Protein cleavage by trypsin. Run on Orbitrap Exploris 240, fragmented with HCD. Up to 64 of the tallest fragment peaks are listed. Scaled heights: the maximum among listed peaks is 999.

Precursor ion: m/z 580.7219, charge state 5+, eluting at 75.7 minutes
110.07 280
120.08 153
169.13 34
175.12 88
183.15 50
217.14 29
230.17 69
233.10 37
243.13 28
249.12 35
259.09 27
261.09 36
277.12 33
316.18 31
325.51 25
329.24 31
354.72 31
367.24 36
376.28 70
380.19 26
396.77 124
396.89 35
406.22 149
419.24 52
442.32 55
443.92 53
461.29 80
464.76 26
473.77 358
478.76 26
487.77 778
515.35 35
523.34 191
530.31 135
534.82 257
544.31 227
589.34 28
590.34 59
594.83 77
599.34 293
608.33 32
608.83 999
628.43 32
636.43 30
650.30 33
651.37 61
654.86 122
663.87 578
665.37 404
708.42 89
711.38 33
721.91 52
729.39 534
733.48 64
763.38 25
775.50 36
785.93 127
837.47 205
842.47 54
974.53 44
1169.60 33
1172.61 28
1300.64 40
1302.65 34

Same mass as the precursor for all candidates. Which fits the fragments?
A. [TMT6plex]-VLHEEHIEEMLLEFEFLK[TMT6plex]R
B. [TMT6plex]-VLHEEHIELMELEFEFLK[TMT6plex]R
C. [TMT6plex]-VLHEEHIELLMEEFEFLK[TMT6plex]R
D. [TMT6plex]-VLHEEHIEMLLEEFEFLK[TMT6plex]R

Result: C, [TMT6plex]-VLHEEHIELLMEEFEFLK[TMT6plex]R.

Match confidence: very strong
Matched peaks:
b8 2+	608.83
b6 2+	487.77
y8 2+	663.87
y9 2+	729.39
b9 2+	665.37
y7 2+	599.34
imm H	110.07
y6 2+	534.82
b7 2+	544.31
b5	837.47
imm F	120.08
b8 3+	406.22
y10 2+	785.93
y4 2+	396.77
y8-H2O 2+	654.86
b4	708.42
y1	175.12
y5 2+	461.29
tag ion	230.17
y7-H2O 2+	590.34
b2	442.32
y11 2+	842.47
b9 3+	443.92
b5 2+	419.24
b10 2+	721.91
b6	974.53
int(ME-CO)	233.10
y4-NH3	775.50
int(ME)	261.09
y2-NH3	515.35
int(EF-CO)	249.12
int(EF)	277.12
y3-NH3	628.43
b4 2+	354.72
b1	329.24
int(IE)	243.13
int(EE)	259.09
int(LHE)	380.19
b6-H2O 2+	478.76
b6 3+	325.51